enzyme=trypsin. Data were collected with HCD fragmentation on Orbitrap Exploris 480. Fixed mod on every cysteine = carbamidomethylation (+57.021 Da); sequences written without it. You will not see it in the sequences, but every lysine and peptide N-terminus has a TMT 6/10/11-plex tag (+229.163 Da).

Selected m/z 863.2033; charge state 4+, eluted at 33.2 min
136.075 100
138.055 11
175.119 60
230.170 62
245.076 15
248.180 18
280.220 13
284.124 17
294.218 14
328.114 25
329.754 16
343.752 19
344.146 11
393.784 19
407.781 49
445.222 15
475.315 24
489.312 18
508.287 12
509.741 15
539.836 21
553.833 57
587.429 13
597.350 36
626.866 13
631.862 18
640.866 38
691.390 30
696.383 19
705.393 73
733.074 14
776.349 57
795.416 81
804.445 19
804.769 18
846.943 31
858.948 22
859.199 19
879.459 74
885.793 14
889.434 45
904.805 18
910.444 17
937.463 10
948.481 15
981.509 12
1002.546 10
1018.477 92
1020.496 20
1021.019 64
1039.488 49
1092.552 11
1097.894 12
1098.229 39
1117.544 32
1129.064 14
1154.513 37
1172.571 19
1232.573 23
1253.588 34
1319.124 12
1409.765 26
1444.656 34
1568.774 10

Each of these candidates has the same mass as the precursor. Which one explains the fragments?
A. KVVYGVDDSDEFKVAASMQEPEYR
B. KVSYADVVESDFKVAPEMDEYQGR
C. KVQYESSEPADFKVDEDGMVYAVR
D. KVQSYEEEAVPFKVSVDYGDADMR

It is C, KVQYESSEPADFKVDEDGMVYAVR.

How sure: high, 99%
Peak labels: {"immonium Y": 136.075, "y7": 795.416, "y13 2+": 879.459, "b8 2+": 705.393, "y16 2+": 1021.019, "cleaved tag": 230.170, "y1": 175.119, "b5 2+": 553.833, "y9": 1039.488, "b3 2+": 407.781, "b7 2+": 640.866, "y10": 1154.513, "b6 2+": 597.350, "y11": 1253.588, "b11 2+": 846.943, "b8": 1409.765, "precursor-NH3 4+": 858.948, "b8-H2O 2+": 696.383, "precursor-NH3 4+ isotope": 859.199, "b15 3+": 804.445, "y19 2+": 1172.571, "b2 2+": 343.752, "b7-H2O 2+": 631.862, "b18 3+": 904.805, "b4 2+": 489.312, "y8": 910.444, "int. PAD": 284.124, "b19 3+": 948.481, "int. DE": 245.076, "b13 3+": 733.074, "b17 3+": 885.793, "b1 2+": 294.218, "y18 2+": 1129.064, "b1": 587.429, "y4": 508.287, "b20 3+": 981.509, "b23 3+": 1092.552, "int. VDE": 344.146}